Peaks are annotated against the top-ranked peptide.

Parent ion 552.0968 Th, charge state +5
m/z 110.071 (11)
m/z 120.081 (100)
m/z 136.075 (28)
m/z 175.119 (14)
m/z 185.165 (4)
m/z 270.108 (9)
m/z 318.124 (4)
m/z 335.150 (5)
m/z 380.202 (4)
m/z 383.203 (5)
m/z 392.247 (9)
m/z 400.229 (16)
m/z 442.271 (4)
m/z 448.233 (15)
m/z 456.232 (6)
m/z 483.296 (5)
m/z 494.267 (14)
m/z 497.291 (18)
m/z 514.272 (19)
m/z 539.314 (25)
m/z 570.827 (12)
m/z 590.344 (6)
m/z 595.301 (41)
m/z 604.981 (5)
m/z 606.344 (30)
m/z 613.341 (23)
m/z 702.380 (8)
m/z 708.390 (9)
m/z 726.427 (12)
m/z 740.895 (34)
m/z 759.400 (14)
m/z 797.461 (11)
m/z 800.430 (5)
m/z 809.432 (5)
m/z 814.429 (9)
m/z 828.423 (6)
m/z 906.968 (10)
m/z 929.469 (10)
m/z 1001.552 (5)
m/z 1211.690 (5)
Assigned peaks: 175.119: y1 | 400.229: y3 | 514.272: y4 | 613.341: y5 | 726.427: y6 | 797.461: y7 | 1001.552: y9 | 442.271: b1 | 497.291: b6(2+) | 570.827: b7(2+) | 1211.690: b8 | 606.344: b8(2+) | 740.895: b11(2+) | 494.267: b11(3+) | 814.429: b12(2+) | 906.968: b14(2+) | 604.981: b14(3+) | 383.203: y3-NH3 | 270.108: int PGD | 110.071: imm(H) | 120.081: imm(F)
Possible sequences:
* (tmtpro)-HLISTHFAPGDFQGFALVNPQR: confident
Calculated mass: 2755.4519 Da; Share of listed intensity explained: 64%; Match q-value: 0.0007; Protein match: Basement membrane-specific heparan sulfate proteoglycan core protein (HSPG2, P98160); Residues: 1342-1363; Organism: Homo sapiens; Neutral mass: 2755.448 Da; Order taken from the database: L2-H6, P9-D11, P20-Q21

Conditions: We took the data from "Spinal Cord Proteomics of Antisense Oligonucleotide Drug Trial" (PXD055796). The sample was prepared from Homo sapiens. Sample details: run type: fraction series; material: spinal cord tissue; extract: high-pH reversed-phase peptide fraction; fraction: 24. Proteins were proteolysed with trypsin. MS/MS on Orbitrap Astral, fragmentation by HCD.